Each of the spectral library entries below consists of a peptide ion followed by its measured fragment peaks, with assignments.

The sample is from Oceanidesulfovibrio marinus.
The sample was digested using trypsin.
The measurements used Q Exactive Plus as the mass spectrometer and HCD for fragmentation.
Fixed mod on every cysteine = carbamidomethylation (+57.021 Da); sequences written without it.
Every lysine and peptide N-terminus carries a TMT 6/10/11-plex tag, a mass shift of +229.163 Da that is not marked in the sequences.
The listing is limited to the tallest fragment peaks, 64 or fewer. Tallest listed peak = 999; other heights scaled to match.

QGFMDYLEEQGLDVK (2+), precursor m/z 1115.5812
120.081[27] (imm. F)
123.950[80]
123.955[49]
124.005[91]
124.011[53]
124.061[46]
124.067[26]
173.149[29]
175.156[49]
176.160[53]
211.144[24]
220.146[143]
230.170[548] (tag ion)
248.180[37]
278.885[27]
279.011[31]
288.203[48]
301.669[33]
330.233[80] (a(1)+)
358.228[325] (b(1)+)
376.275[545] (y(1)+)
415.250[96] (b(2)+)
474.338[28]
475.343[999] (y(2)+)
534.322[72] (a(3)+)
562.318[155] (b(3)+)
590.371[168] (y(3)+)
672.379[23]
693.358[104] (b(4)+)
703.456[42] (y(4)+)
711.369[23]
760.476[179] (y(5)+)
788.527[24]
808.385[517] (b(5)+)
871.511[53] (y(6)-NH3+)
886.512[27]
888.536[76] (y(6)+)
920.465[38]
943.453[23] (a(6)+)
971.448[143] (b(6)+)
1017.587[84] (y(7)+)
1037.515[24]
1084.531[127] (b(7)+)
1098.584[29]
1106.575[137] (prec-H2O++)
1107.068[222] (prec-NH3++)
1146.618[101] (y(8)+)
1213.575[133] (b(8)+)
1259.710[49] (y(9)+)
1342.626[80] (b(9)+)
1422.768[228] (y(10)+)
1470.670[71] (b(10)+)
1527.694[38] (b(11)+)
1537.791[62] (y(11)+)
1640.789[41] (b(12)+)
1641.779[46] (b(12)+ iso1)
1668.844[42] (y(12)+)
1738.782[20] (b(13)-NH3+)
1755.812[168] (b(13)+)
1854.882[44] (b(14)+)
1872.930[68] (y(14)+)
2000.982[23]
2072.024[51]
2073.018[122]
Certainty: confident

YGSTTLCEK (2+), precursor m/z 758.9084
110.071[142]
149.045[152]
156.077[77]
167.055[260]
173.149[31]
175.119[38]
175.156[40]
176.159[48]
188.159[34]
189.721[52]
189.732[47]
189.846[34]
189.857[33]
220.747[35]
220.761[42]
221.084[120]
225.043[160]
230.170[584] (tag ion)
239.095[268]
248.180[44]
272.171[73]
281.050[161]
285.009[55]
295.103[28]
299.061[999]
341.017[73]
344.976[78]
355.069[256]
359.028[551]
365.238[73] (a(1)+)
376.275[274] (y(1)+)
393.232[179] (b(1)+)
415.036[325]
429.088[139]
450.255[65] (b(2)+)
455.205[42]
503.106[44]
505.318[76] (y(2)+)
537.286[75] (b(3)+)
595.344[44]
638.334[64] (b(4)+)
665.347[128] (y(3)+)
713.402[28]
736.894[100]
739.384[73] (b(5)+)
749.902[163] (prec-H2O++)
752.712[29]
753.049[32]
778.434[81] (y(4)+)
806.354[63]
852.467[59] (b(6)+)
879.480[66] (y(5)+)
905.421[63]
980.524[43] (y(6)+)
1004.489[77]
1012.495[36] (b(7)+)
1067.555[34] (y(7)+)
1124.579[141] (y(8)+)
1133.598[28]
1141.535[70] (b(8)+)
1159.546[50]
1287.645[98]
1358.681[210]
1359.683[307]
Certainty: confident

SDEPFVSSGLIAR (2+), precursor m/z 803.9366
110.071[56]
112.087[43] (imm. R-NH3)
120.081[40] (imm. F)
136.076[41]
157.108[45] (y(1)-H2O+)
158.092[76] (y(1)-NH3+)
175.119[554] (y(1)+)
175.156[36]
176.159[69]
185.129[34] (int(IA))
188.159[35]
200.977[66]
200.989[56]
201.103[58]
201.115[49]
201.228[33]
214.082[30]
220.922[51]
220.934[77]
229.129[132] (y(2)-NH3+)
230.170[490] (tag ion)
246.155[74] (y(2)+)
248.181[80]
289.207[75] (a(1)+)
301.668[32]
317.201[190] (b(1)+)
335.213[66]
342.213[88] (y(3)-NH3+)
360.243[46]
376.275[69]
432.229[999] (b(2)+)
452.734[125]
487.246[32]
496.250[74]
529.345[39] (y(5)+)
533.277[197] (a(3)+)
559.271[143]
561.271[674] (b(3)+)
616.377[35] (y(6)+)
624.816[34]
658.322[29] (b(4)+)
703.411[146] (y(7)+)
731.398[32]
733.337[99]
777.397[33]
782.924[31]
783.424[38]
788.929[56]
794.931[269] (prec-H2O++)
876.468[33] (a(6)+)
904.461[169] (b(6)+)
949.547[33] (y(9)+)
991.496[50] (b(7)+)
1046.599[614] (y(10)+)
1135.545[115] (b(9)+)
1157.634[52] (y(11)-H2O+)
1175.642[382] (y(11)+)
1248.632[134] (b(10)+)
1290.671[81] (y(12)+)
1361.714[54] (b(11)+)
1377.699[77]
1432.740[73] (b(12)+)
1448.734[183]
1449.739[360]
Certainty: confident

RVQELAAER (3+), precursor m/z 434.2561
102.055[198] (imm. E)
110.071[597]
112.087[139] (imm. R-NH3)
115.087[82]
116.071[136]
136.075[91]
158.092[212] (y(1)-NH3+)
175.119[999] (y(1)+)
193.639[84] (b(1)++)
199.651[54]
209.103[45]
220.635[95]
221.103[76]
230.170[274] (tag ion)
248.180[728]
249.097[83]
269.123[58]
298.688[62] (b(3)-NH3++)
301.242[70]
329.197[79]
345.975[50]
357.726[165]
363.209[46] (b(4)-NH3++)
364.023[72]
366.187[72]
371.724[152] (b(4)++)
375.199[175] (y(3)+)
376.275[113]
401.732[52]
401.737[52]
402.221[59]
413.235[148]
414.268[52]
416.036[131]
416.253[49]
417.034[51]
424.264[178]
424.766[201]
428.268[65] (b(5)++)
443.281[66]
446.235[407] (y(4)+)
449.787[56]
463.784[313] (b(6)++)
468.312[135] (b(2)-NH3+)
473.327[65]
473.949[58]
485.338[76] (b(2)+)
493.293[75]
499.302[294] (b(7)++)
529.313[92]
549.827[90]
558.309[182]
559.316[272] (y(5)+)
563.824[283] (b(8)++)
571.818[100]
572.318[147]
596.373[101] (b(3)-NH3+)
600.346[65]
601.349[72]
688.361[76] (y(6)+)
708.378[47]
725.414[139] (b(4)-NH3+)
746.388[62]
747.394[64]
Certainty: confident